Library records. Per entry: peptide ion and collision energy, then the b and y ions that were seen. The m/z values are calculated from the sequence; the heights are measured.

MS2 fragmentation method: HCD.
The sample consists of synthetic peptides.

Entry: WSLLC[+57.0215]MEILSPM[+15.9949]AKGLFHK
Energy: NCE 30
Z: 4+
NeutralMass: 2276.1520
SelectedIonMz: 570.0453
mz: [147.11, 201.12, 274.12, 284.17, 387.20, 431.24, 500.29, 522.79, 566.30, 601.35, 622.84, 660.32, 679.39, 743.91, 791.36, 800.48, 809.43, 920.40, 1044.57, 1131.60]
h: [9, 10, 8, 8, 10, 4, 11, 92, 97, 7, 100, 18, 67, 24, 8, 5, 10, 23, 8, 5]
label: ["y1", "y5+++", "b2", "y2", "b3", "y3", "b4", "y9++", "y10++", "y5", "y11++", "b5", "y12++", "y13++", "b6", "y7", "y14++", "b7", "y9", "y10"]

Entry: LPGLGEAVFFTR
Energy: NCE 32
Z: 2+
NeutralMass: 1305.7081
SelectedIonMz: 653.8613
mz: [175.12, 211.14, 268.17, 276.17, 381.25, 423.24, 438.27, 520.28, 548.79, 567.31, 570.30, 597.32, 638.35, 669.37, 737.42, 740.41, 869.45, 884.49, 926.47, 1039.56, 1096.58, 1193.63]
h: [6, 11, 30, 3, 5, 6, 1, 1, 1, 2, 16, 100, 1, 12, 1, 25, 11, 1, 58, 13, 45, 8]
label: ["y1", "b2", "b3", "y2", "b4", "y3", "b5", "y9++", "y10++", "b6", "y4", "y11++", "b7", "y5", "b8", "y6", "y7", "b9", "y8", "y9", "y10", "y11"]

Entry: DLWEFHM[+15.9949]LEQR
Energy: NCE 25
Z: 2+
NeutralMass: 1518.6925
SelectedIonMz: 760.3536
mz: [175.12, 229.12, 303.18, 415.20, 415.20, 432.22, 488.74, 544.24, 544.75, 545.30, 553.26, 646.30, 673.30, 691.31, 692.34, 702.84, 828.37, 829.40, 975.40, 976.47, 1088.49, 1105.51, 1217.53, 1291.59, 1345.59]
h: [13, 9, 42, 30, 30, 15, 15, 35, 3, 17, 25, 100, 1, 11, 29, 40, 18, 57, 10, 41, 7, 30, 16, 8, 5]
label: ["y1", "b2", "y2", "b3", "y6++", "y3", "y7++", "b4", "b8++", "y4", "y8++", "y9++", "b10++", "b5", "y5", "y10++", "b6", "y6", "b7", "y7", "b8", "y8", "b9", "y9", "b10"]

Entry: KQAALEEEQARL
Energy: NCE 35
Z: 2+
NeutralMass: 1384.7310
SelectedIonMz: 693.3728
mz: [132.10, 257.16, 288.20, 328.20, 359.24, 399.24, 487.30, 494.26, 512.32, 514.26, 616.34, 627.83, 641.36, 745.38, 770.40, 874.43, 899.45, 987.51, 1027.51, 1058.55, 1098.54, 1129.58, 1257.64]
h: [3, 24, 12, 18, 8, 12, 21, 1, 8, 2, 22, 4, 3, 32, 2, 51, 2, 42, 1, 47, 1, 100, 17]
label: ["y1", "b2", "y2", "b3", "y3", "b4", "y4", "y8++", "b5", "b9++", "y5", "b11++", "b6", "y6", "b7", "y7", "b8", "y8", "b9", "y9", "b10", "y10", "y11"]

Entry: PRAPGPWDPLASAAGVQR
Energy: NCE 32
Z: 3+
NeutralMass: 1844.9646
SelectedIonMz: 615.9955
mz: [175.12, 254.16, 288.67, 303.18, 325.20, 381.71, 422.25, 439.22, 459.27, 479.27, 485.28, 487.75, 530.30, 544.29, 579.81, 601.34, 623.32, 688.37, 694.36, 759.41, 762.40, 836.43, 872.49, 877.43, 969.55, 974.48, 1084.57, 1087.57, 1158.61]
h: [14, 7, 5, 5, 7, 7, 2, 42, 37, 22, 20, 31, 74, 10, 13, 35, 5, 94, 1, 100, 17, 2, 18, 95, 36, 3, 3, 7, 2]
label: ["y1", "b2", "b6++", "y2", "b3", "b7++", "b4", "b8++", "y4", "b5", "y10++", "b9++", "y5", "b10++", "b11++", "y6", "b12++", "y7", "b14++", "y8", "b7", "b17++", "y9", "b8", "y10", "b9", "y11", "b10", "b11"]

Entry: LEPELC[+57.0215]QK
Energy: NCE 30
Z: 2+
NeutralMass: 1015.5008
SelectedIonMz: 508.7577
mz: [147.11, 243.13, 275.17, 340.19, 387.69, 435.20, 548.29, 677.33, 774.38, 903.42]
h: [2, 22, 2, 4, 100, 9, 19, 14, 71, 1]
label: ["y1", "b2", "y2", "b3", "y6++", "y3", "y4", "y5", "y6", "y7"]

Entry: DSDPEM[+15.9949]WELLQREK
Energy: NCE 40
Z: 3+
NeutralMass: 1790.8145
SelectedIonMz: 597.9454
mz: [147.11, 203.07, 276.16, 318.09, 337.20, 432.26, 551.31, 560.32, 624.82, 673.40, 737.87, 786.48, 915.53, 1101.61, 1248.64]
h: [79, 54, 7, 6, 15, 30, 15, 85, 16, 100, 22, 94, 76, 60, 7]
label: ["y1", "b2", "y2", "b3", "y5++", "y3", "y8++", "y4", "y9++", "y5", "y11++", "y6", "y7", "y8", "y9"]

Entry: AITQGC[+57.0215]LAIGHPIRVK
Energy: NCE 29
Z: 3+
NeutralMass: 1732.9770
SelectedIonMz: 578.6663
mz: [147.11, 185.13, 246.18, 286.18, 306.71, 375.24, 402.28, 403.75, 414.23, 460.30, 471.26, 495.81, 515.37, 552.36, 561.79, 610.32, 612.42, 631.29, 632.37, 660.88, 724.91, 744.37, 744.91, 749.48, 775.44, 806.50, 815.41, 831.98, 919.58, 990.62, 1103.70, 1263.74, 1320.76]
h: [3, 30, 1, 7, 2, 2, 3, 3, 1, 6, 1, 8, 1, 8, 1, 1, 36, 2, 11, 96, 25, 2, 2, 4, 100, 19, 1, 1, 7, 6, 2, 1, 3]
label: ["y1", "b2", "y2", "b3", "y5++", "y6++", "y3", "y7++", "b4", "y8++", "b5", "y9++", "y4", "y10++", "b11++", "b12++", "y5", "b6", "y11++", "y12++", "y13++", "b7", "b14++", "y6", "y14++", "y7", "b8", "y15++", "y8", "y9", "y10", "y11", "y12"]

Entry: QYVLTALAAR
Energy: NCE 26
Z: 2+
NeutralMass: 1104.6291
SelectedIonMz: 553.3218
mz: [175.12, 246.16, 292.13, 301.68, 317.19, 358.23, 391.20, 407.76, 430.28, 489.29, 501.31, 504.28, 602.36, 605.33, 676.37, 715.45, 789.45, 814.51, 931.52, 977.58]
h: [4, 7, 29, 1, 19, 7, 25, 2, 23, 1, 53, 4, 100, 1, 1, 80, 1, 64, 1, 5]
label: ["y1", "y2", "b2", "y6++", "y3", "y7++", "b3", "y8++", "y4", "y9++", "y5", "b4", "y6", "b5", "b6", "y7", "b7", "y8", "b9", "y9"]

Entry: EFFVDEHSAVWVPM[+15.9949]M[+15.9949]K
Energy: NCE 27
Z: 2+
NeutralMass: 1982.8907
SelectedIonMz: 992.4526
mz: [277.12, 294.15, 424.19, 441.18, 523.26, 538.24, 637.30, 767.32, 780.86, 823.38, 854.40, 904.38, 922.45, 991.42, 993.49, 1062.45, 1080.52, 1161.52, 1217.58, 1346.62, 1347.60, 1446.67, 1461.65]
h: [7, 7, 7, 2, 1, 100, 11, 1, 3, 12, 7, 9, 4, 9, 4, 11, 8, 26, 6, 4, 24, 56, 4]
label: ["b2", "y2", "b3", "y3", "b4", "y4", "y5", "b6", "y13++", "y6", "y14++", "b7", "y7", "b8", "y8", "b9", "y9", "b10", "y10", "y11", "b11", "b12", "y12"]

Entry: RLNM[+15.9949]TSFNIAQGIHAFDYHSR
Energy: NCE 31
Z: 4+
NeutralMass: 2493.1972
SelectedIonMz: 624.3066
mz: [175.12, 262.15, 266.14, 270.19, 281.64, 299.14, 316.66, 360.18, 384.24, 399.21, 401.53, 433.71, 444.21, 448.21, 467.89, 490.73, 505.59, 516.74, 531.27, 533.94, 547.28, 562.27, 573.28, 601.79, 632.32, 665.82, 675.34, 677.30, 701.34, 719.35, 757.88, 814.90, 824.37, 866.42, 888.43, 895.41, 931.95, 980.46, 982.47, 1032.46, 1093.55, 1145.55, 1202.57, 1330.63, 1401.67]
h: [5, 8, 10, 2, 6, 3, 5, 3, 16, 4, 1, 1, 1, 1, 4, 4, 2, 21, 12, 1, 10, 17, 4, 21, 12, 17, 3, 6, 100, 31, 26, 25, 11, 12, 15, 16, 3, 23, 5, 15, 1, 2, 5, 2, 2]
label: ["y1", "y2", "b4++", "b2", "y4++", "y7+++", "b5++", "b6++", "b3", "y3", "y10+++", "b7++", "y11+++", "y7++", "y12+++", "b8++", "y13+++", "y8++", "b4", "b14+++", "b9++", "y4", "y9++", "y10++", "b5", "y11++", "b12++", "y5", "y12++", "b6", "y13++", "y14++", "y6", "b7", "y15++", "y7", "y16++", "b8", "y17++", "y8", "b9", "y9", "y10", "y11", "y12"]

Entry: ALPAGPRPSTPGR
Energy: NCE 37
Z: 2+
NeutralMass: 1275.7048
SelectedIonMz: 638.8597
mz: [175.12, 185.13, 282.18, 329.19, 430.24, 434.24, 462.75, 517.27, 546.80, 603.34, 614.33, 663.39, 948.53, 1092.59, 1102.60]
h: [81, 23, 11, 22, 5, 8, 12, 6, 100, 6, 78, 10, 10, 6, 23]
label: ["y1", "b2", "b3", "y3", "y4", "y8++", "y9++", "y5", "y11++", "y12++", "y6", "b7", "b10", "y11", "b12"]

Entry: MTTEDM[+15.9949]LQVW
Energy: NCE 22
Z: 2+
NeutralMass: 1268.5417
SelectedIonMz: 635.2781
mz: [205.10, 304.17, 838.33, 966.39, 1037.46, 1065.46]
h: [100, 45, 10, 41, 11, 64]
label: ["y1", "y2", "b7", "b8", "y8", "b9"]

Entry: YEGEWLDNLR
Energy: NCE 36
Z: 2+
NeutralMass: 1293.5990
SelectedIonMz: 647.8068
mz: [175.12, 288.20, 293.11, 350.13, 402.25, 479.18, 517.27, 630.36, 816.44, 945.48, 1002.50, 1131.54]
h: [19, 8, 35, 16, 41, 3, 30, 45, 58, 10, 100, 19]
label: ["y1", "y2", "b2", "b3", "y3", "b4", "y4", "y5", "y6", "y7", "y8", "y9"]